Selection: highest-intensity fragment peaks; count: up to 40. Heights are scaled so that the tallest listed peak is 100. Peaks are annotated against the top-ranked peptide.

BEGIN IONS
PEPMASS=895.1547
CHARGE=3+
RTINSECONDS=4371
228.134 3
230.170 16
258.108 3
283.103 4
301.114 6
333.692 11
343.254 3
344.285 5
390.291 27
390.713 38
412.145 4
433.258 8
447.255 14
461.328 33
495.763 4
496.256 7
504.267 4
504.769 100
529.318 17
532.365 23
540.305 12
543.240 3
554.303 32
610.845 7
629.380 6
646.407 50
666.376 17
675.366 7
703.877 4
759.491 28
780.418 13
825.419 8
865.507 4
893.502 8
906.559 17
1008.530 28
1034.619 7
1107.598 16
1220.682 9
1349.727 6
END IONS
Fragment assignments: no assignments
Putative peptide: no peptide assigned
Neutral mass: 2682.442 Da

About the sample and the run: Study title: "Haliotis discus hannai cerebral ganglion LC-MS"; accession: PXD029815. Organism of origin: Haliotis discus hannai. Sample conditions: run type: fraction series; material: cerebral ganglion; time of day: 00:00 (group D) and 12:00 (group L) mixed in TMT set. The protease used was trypsin. The instrument was LTQ FT, and the fragmentation method was HCD.